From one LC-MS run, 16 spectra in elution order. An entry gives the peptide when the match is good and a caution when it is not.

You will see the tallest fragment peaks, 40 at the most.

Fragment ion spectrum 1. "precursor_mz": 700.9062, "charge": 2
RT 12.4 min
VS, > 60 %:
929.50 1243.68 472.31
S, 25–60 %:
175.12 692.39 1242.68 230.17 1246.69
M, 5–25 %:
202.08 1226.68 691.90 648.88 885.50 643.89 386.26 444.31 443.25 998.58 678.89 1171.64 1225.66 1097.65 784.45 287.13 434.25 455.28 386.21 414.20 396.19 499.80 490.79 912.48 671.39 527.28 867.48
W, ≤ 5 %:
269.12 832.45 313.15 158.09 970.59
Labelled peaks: y1 (175.12); y7 (832.45); y8 (929.50); y9²⁺ (643.89); b2 (472.31); b5 (784.45); b6 (885.50); b6²⁺ (443.25); b7 (998.58); b7²⁺ (499.80); b8 (1097.65); b9 (1226.68); y1-NH3 (158.09); y2-NH3 (287.13); y3-NH3 (386.21); y8-NH3 (912.48); b2-NH3 (455.28); b6-H2O (867.48); b6-H2O²⁺ (434.25); b7-H2O²⁺ (490.79); a2 (444.31); a7 (970.59); prec-H2O²⁺ (691.90); prec-NH3²⁺ (692.39); internal-PSQ (313.15); internal-PSQT (414.20); internal-PSQTI (527.28); cleaved tag (230.17)
Rank 1: NK[+229.1629]PSQTIVER
Confidence in the match: firm, 99%
Not ruled out: none close
Molecular formula: C57[13C]4H106N17[15N]O19
Bonds covered: 8 of 9
Precursor neutral mass: 1399.798 Da

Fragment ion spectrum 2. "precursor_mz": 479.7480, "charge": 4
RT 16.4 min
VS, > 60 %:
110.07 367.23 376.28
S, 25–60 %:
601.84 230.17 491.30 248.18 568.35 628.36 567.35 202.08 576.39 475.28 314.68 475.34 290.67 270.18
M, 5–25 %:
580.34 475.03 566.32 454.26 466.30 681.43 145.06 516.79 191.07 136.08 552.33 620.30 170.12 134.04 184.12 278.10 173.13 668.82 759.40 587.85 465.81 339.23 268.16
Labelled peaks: y1 (376.28); y2 (491.30); y3 (628.36); y3²⁺ (314.68); y4 (759.40); y8²⁺ (620.30); y9²⁺ (668.82); b1 (367.23); b1²⁺ (184.12); b2 (466.30); b3 (580.34); b3²⁺ (290.67); a1 (339.23); imm. H (110.07); imm. Y (136.08); cleaved tag (230.17)
Rank 1: [+229.1629]-HVNPSYETMHDK[+229.1629]
Confidence in the match: firm, 99%
Not ruled out: none close
Molecular formula: C78[13C]8H132N20[15N]2O25S
Bonds covered: 8 of 11
From protein: Dihydropteroate synthase (folP, A0A411DQK3)
Precursor neutral mass: 1914.963 Da
Specificity: one end was not made by the enzyme

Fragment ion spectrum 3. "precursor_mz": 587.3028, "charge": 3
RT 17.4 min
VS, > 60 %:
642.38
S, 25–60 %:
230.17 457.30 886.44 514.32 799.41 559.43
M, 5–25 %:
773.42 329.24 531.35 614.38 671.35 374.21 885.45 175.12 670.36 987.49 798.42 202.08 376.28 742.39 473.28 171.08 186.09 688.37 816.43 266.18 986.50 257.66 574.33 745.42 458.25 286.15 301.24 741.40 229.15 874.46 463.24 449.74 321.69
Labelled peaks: no assignments
Rank 1: no reliable match
Precursor neutral mass: 1758.887 Da

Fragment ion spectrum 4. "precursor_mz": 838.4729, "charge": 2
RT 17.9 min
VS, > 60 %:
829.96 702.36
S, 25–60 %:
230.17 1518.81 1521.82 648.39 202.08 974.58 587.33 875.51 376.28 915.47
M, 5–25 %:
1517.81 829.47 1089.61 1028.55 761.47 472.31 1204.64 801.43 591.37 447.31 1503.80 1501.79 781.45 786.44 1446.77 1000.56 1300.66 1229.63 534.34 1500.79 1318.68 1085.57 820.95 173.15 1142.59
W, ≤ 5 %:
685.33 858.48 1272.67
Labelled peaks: y1 (376.28); y2 (447.31); y3 (534.34); y4 (591.37); y5 (648.39); y6 (761.47); y7 (875.51); y8 (974.58); y9 (1089.61); y10 (1204.64); y11²⁺ (781.45); b2 (472.31); b3 (587.33); b4 (702.36); b5 (801.43); b6 (915.47); b7 (1028.55); b8 (1085.57); b9 (1142.59); b10 (1229.63); b11 (1300.66); y7-NH3 (858.48); b4-NH3 (685.33); a7 (1000.56); a11 (1272.67); prec-H2O²⁺ (829.47); prec-NH3²⁺ (829.96); cleaved tag (230.17)
Rank 1: NK[+229.1629]DDVNLGGSAK[+229.1629]
Confidence in the match: firm, 99%
Not ruled out: none close
Molecular formula: C65[13C]8H124N18[15N]2O24
Bonds covered: 11 of 11
From protein: Metal-dependent hydrolase (EU348_11410, A0A411DN14)
Precursor neutral mass: 1674.931 Da

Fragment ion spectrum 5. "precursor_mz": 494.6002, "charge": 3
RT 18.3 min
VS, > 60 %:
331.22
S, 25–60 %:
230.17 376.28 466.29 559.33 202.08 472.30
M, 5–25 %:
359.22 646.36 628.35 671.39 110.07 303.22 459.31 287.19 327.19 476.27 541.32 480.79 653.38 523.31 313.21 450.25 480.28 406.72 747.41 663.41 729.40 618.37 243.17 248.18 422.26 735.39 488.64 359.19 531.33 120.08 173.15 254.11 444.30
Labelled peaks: y1 (376.28); y2 (523.31); y4 (735.39); b1 (359.22); b2 (472.30); b3 (559.33); b4 (646.36); b5 (747.41); y2-CH4SO (459.31); y4-CH4SO (671.39); y4-H2O²⁺ (359.19); b3-H2O (541.32); b4-H2O (628.35); b5-H2O (729.40); a1 (331.22); a2 (444.30); a3 (531.33); a4 (618.37); cleaved tag (230.17)
Rank 1: [+229.1629]-ELSSTET[-18.0106]M[+15.9949]K[+229.1629]
Confidence in the match: tentative, 60%
Not ruled out: [+229.1629]-ELSSTE[-18.0106]TM[+15.9949]K[+229.1629] (speculative, 20%); [+229.1629]-ELSST[-18.0106]ETM[+15.9949]K[+229.1629] (speculative, 10%)
The site of the modification is ambiguous.
From protein: DNA-directed RNA polymerase subunit beta' (rpoC, A0A1Z3W9B4)
Precursor neutral mass: 1480.779 Da

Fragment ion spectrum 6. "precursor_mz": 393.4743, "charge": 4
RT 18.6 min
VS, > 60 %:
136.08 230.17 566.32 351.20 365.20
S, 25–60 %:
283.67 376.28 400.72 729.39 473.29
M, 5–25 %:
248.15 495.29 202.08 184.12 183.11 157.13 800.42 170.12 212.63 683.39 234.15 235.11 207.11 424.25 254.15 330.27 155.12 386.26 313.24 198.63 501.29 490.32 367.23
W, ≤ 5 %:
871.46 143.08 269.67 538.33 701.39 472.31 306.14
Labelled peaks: y1 (376.28); y2 (490.32); b1 (367.23); b1²⁺ (184.12); b2 (424.25); b2²⁺ (212.63); b3 (495.29); b3²⁺ (248.15); b4 (566.32); b4²⁺ (283.67); b5 (729.39); b5²⁺ (365.20); b6 (800.42); b6²⁺ (400.72); b7 (871.46); y2-H2O (472.31); y2-NH3 (473.29); y4-NH3 (683.39); a4 (538.33); a5 (701.39); internal-AA (143.08); internal-AY-CO (207.11); internal-AY (235.11); internal-AAY (306.14); imm. Y (136.08); cleaved tag (230.17)
Rank 1: [+229.1629]-HGAAYAAN[-17.0265]LNK[+229.1629]
Confidence in the match: tentative, 60%
Not ruled out: [+229.1629]-HGAAYAANLN[-17.0265]K[+229.1629] (speculative, 15%)
The site of the modification is ambiguous.
Precursor neutral mass: 1569.868 Da

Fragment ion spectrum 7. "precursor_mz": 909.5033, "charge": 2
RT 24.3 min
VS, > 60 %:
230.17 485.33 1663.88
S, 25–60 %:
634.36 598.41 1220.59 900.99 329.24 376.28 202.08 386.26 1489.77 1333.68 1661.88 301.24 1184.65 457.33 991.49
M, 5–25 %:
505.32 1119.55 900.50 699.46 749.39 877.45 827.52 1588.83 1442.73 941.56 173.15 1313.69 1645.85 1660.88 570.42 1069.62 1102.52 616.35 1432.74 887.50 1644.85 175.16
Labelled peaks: y1 (376.28); y2 (505.32); y3 (634.36); y4 (749.39); y5 (877.45); y6 (991.49); y7 (1119.55); y8 (1220.59); y9 (1333.68); y10 (1432.74); y11 (1489.77); b1 (329.24); b2 (386.26); b3 (485.33); b4 (598.41); b5 (699.46); b6 (827.52); b7 (941.56); b8 (1069.62); b9 (1184.65); b10 (1313.69); b11 (1442.73); y3-H2O (616.35); y7-NH3 (1102.52); a1 (301.24); a3 (457.33); a4 (570.42); prec-H2O²⁺ (900.50); prec-NH3²⁺ (900.99); cleaved tag (230.17)
Rank 1: [+229.1629]-VGVITQNQDEEK[+229.1629]
Confidence in the match: firm, 99%
Not ruled out: none close
Molecular formula: C72[13C]8H134N18[15N]2O27
Bonds covered: 11 of 11
From protein: GTPase HflX (hflX, A0AAD0YY08)
Precursor neutral mass: 1816.992 Da
Specificity: one end was not made by the enzyme

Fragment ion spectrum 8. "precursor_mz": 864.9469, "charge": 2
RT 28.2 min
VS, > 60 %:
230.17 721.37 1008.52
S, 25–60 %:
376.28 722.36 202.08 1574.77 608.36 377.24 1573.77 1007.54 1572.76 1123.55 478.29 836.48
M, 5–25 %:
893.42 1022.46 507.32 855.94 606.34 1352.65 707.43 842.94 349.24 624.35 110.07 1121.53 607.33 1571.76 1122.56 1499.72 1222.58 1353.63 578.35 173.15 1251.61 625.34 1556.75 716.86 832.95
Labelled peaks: y1 (376.28); y2 (507.32); y3 (608.36); y4 (707.43); y5 (836.48); y7 (1008.52); y8 (1123.55); y9 (1251.61); y10 (1352.65); b1 (377.24); b2 (478.29); b3 (606.34); b4 (721.37); b6 (893.42); b7 (1022.46); b8 (1121.53); b9 (1222.58); b10 (1353.63); a1 (349.24); a3 (578.35); prec-H2O²⁺ (855.94); cleaved tag (230.17)
Rank 1: [+229.1629]-FTQN[+0.9840]GN[+0.9840]EVTMK[+229.1629]
Confidence in the match: good, 90%
Not ruled out: [+229.1629]-FTQ[+0.9840]N[+0.9840]GNEVTMK[+229.1629] (speculative, 5%)
The site of the modification is ambiguous.
Molecular formula: C69[13C]8H123N15[15N]2O25S
Bonds covered: 9 of 10
From protein: Superoxide dismutase family protein (EU348_19070, A0A411DS59)
Precursor neutral mass: 1727.879 Da

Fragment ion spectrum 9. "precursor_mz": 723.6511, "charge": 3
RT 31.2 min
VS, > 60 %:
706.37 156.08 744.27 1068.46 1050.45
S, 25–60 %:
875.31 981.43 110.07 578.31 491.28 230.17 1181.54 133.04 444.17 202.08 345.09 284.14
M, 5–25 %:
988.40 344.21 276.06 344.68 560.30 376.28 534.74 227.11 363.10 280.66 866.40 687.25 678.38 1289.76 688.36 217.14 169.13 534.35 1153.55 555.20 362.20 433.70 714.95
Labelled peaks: y1 (156.08); y2 (227.11); y3 (284.14); y4 (444.17); y6 (687.25); y7 (744.27); y8 (875.31); y9 (988.40); b1 (344.21); b2 (491.28); b3 (578.31); b4 (706.37); b5 (866.40); b6 (981.43); b7 (1068.46); b8 (1181.54); y5-H2O (555.20); b3-H2O (560.30); b4-H2O (688.36); b7-H2O (1050.45); a4 (678.38); a8 (1153.55); internal-C[+57.0215]D (276.06); internal-C[+57.0215]DS-H2O (345.09); internal-C[+57.0215]DS (363.10); imm. H (110.07); imm. C(cam) (133.04); cleaved tag (230.17)
Rank 1: [+229.1629]-NFSQC[+57.0215]DSLLMGNEC[+57.0215]GAH
Confidence in the match: firm, 99%
Not ruled out: none close
Molecular formula: C85[13C]4H138N25[15N]O31S3
Bonds covered: 15 of 16
Precursor neutral mass: 2167.931 Da
Specificity: one end was not made by the enzyme

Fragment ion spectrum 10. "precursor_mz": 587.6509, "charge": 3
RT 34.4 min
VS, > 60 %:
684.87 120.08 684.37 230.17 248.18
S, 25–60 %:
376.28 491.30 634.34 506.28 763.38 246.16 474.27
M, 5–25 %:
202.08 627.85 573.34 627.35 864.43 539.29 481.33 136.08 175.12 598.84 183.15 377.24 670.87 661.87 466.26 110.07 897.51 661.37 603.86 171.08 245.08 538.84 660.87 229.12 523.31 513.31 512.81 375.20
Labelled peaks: y1 (175.12); y2 (246.16); y3 (375.20); y4 (474.27); y5 (573.34); y8 (897.51); b1 (377.24); b2 (506.28); b3 (634.34); b4 (763.38); b5 (864.43); y6-NH3 (684.37); imm. F (120.08); cleaved tag (230.17)
Rank 1: [+229.1629]-FEQETLT[-18.0106]QVVEAR
Confidence in the match: good, 85%
Not ruled out: none close
Molecular formula: C75[13C]4H126N19[15N]O25
Bonds covered: 10 of 12
Precursor neutral mass: 1759.931 Da

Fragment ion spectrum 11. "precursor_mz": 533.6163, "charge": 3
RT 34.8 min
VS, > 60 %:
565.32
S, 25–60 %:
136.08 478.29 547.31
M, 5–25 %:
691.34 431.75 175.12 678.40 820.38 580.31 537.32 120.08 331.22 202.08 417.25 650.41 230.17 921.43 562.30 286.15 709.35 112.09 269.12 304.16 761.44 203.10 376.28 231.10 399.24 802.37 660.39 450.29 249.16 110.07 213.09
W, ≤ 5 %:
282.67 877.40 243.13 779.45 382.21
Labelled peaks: y1 (175.12); y2 (304.16); y3 (417.25); y4 (580.31); y5 (709.35); y6 (820.38); y7 (921.43); b1 (331.22); b2 (478.29); b3 (565.32); b4 (678.40); b5 (779.45); y2-H2O (286.15); y3-H2O (399.24); y4-H2O (562.30); y5-H2O (691.34); y6-H2O (802.37); b3-H2O (547.31); b4-H2O (660.39); b5-H2O (761.44); a2 (450.29); a3 (537.32); a4 (650.41); internal-TE[-18.0106] (213.09); internal-LE (243.13); imm. R-NH3 (112.09); imm. F (120.08); imm. Y (136.08); cleaved tag (230.17)
Rank 1: [+229.1629]-TFSITE[-18.0106]EYLER
Confidence in the match: tentative, 55%
Not ruled out: [+229.1629]-TFSITEE[-18.0106]YLER (speculative, 15%); [+229.1629]-TFSITEEYLE[-18.0106]R (speculative, 15%)
The site of the modification is ambiguous.
From protein: Copper resistance protein NlpE (EU348_11790, A0A411DU31)
Precursor neutral mass: 1597.827 Da

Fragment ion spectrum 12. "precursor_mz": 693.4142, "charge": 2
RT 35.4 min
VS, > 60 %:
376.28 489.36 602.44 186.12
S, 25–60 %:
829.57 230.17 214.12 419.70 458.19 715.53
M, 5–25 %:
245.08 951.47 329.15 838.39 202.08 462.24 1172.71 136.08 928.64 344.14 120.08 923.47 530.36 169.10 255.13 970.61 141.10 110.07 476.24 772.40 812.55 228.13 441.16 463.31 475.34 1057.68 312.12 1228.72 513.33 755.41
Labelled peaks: y1 (376.28); y2 (489.36); y3 (602.44); y4 (715.53); y5 (829.57); y6 (928.64); y7 (1057.68); y8 (1172.71); b2 (214.12); b3 (329.15); b4 (458.19); y5-NH3 (812.55); b3-NH3 (312.12); b4-NH3 (441.16); a2 (186.12); internal-NL (228.13); internal-DE (245.08); internal-VDE (344.14); cleaved tag (230.17)
Rank 1: NVDEVNLLLK[+229.1629]
Confidence in the match: firm, 99%
Not ruled out: none close
Molecular formula: C59[13C]4H109N14[15N]O19
Bonds covered: 8 of 9
From protein: Transcription-repair-coupling factor (mfd, A0A411DR78)
Precursor neutral mass: 1384.814 Da

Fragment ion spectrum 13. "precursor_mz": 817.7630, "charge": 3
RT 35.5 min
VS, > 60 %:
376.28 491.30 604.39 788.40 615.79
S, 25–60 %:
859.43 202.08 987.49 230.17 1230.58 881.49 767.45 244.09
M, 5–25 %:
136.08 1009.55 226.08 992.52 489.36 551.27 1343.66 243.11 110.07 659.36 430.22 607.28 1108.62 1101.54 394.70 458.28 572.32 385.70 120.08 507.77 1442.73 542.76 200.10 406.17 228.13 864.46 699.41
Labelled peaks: y1 (376.28); y2 (491.30); y3 (604.39); y4 (767.45); y5 (881.49); y6 (1009.55); y7 (1108.62); b2 (458.28); b3 (572.32); b4 (659.36); b5 (788.40); b6 (859.43); b7 (987.49); b8 (1101.54); b9 (1230.58); b10 (1343.66); b11 (1442.73); y5-NH3 (864.46); y6-NH3 (992.52); internal-AQ (200.10); internal-NE-H2O (226.08); internal-VQ (228.13); internal-QN (243.11); internal-NE (244.09); internal-QNY (406.17); imm. Y (136.08); cleaved tag (230.17)
Rank 1: [+229.1629]-LDNSEAQNELVQNYLN[+0.9840]K[+229.1629]
Confidence in the match: firm, 99%
Not ruled out: none close
Molecular formula: C100[13C]8H173N25[15N]2O37
Bonds covered: 15 of 16
Precursor neutral mass: 2450.267 Da

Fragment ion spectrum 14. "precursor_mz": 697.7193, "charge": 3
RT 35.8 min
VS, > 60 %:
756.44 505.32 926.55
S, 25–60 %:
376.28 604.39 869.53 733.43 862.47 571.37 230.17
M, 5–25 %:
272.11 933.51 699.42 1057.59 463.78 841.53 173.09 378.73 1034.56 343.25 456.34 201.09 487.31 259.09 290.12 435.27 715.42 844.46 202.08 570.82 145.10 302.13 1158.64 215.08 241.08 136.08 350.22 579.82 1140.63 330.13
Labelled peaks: y1 (376.28); y2 (505.32); y3 (604.39); y4 (733.43); y6 (933.51); y7 (1034.56); b1 (343.25); b2 (456.34); b3 (571.37); b4 (699.42); b5 (756.44); b6 (869.53); b7 (926.55); b8 (1057.59); b9 (1158.64); y2-H2O (487.31); y4-H2O (715.42); b9-H2O (1140.63); a6 (841.53); internal-GE[+14.0157]-CO (173.09); internal-GE[+14.0157] (201.09); internal-GMT-H2O (272.11); internal-GMT (290.12); internal-TGE[+14.0157] (302.13); internal-GE[+14.0157]E (330.13); cleaved tag (230.17)
Rank 1: [+229.1629]-IIDQGIGMTGE[+14.0157]EVEK[+229.1629]
Confidence in the match: speculative, 35%
Not ruled out: none close
Precursor neutral mass: 2090.136 Da

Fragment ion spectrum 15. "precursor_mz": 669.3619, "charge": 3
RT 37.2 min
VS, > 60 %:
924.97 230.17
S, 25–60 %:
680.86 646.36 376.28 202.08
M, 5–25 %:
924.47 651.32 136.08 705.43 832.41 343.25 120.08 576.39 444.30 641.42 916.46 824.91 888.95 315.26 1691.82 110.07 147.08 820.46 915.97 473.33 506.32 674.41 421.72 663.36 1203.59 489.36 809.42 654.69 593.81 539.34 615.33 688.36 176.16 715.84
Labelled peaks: y1 (376.28); y2 (489.36); y3 (576.39); y4 (705.43); y5²⁺ (421.72); y9²⁺ (680.86); y12²⁺ (832.41); b1 (343.25); b4 (646.36); b5 (809.42); a1 (315.26); prec-H2O³⁺ (663.36); imm. Y (136.08); cleaved tag (230.17)
Rank 1: [+229.1629]-ISTDYLIEDESLK[+229.1629], carrying a sodium ion in place of a proton (+21.982 Da) at an undetermined site
Confidence in the match: good, 90%
Not ruled out: none close
Precursor neutral mass: 2005.064 Da

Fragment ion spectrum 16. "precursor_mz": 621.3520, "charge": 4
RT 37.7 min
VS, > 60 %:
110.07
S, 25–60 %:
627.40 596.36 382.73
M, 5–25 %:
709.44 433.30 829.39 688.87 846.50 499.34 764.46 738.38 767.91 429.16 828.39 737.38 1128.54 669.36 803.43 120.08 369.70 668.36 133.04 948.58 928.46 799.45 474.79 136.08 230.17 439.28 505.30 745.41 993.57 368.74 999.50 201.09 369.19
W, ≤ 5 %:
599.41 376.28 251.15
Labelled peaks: no assignments
Rank 1: no reliable match
Precursor neutral mass: 2481.379 Da

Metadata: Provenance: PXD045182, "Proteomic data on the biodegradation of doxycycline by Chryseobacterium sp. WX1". The sample was prepared from Chryseobacterium sp. P567. Sample conditions: strain: WX1; material: cells; time: 24 h; medium: doxycycline degradation medium. Proteins were cut into peptides with trypsin. Spectra from Orbitrap Exploris 480, fragmentation method HCD.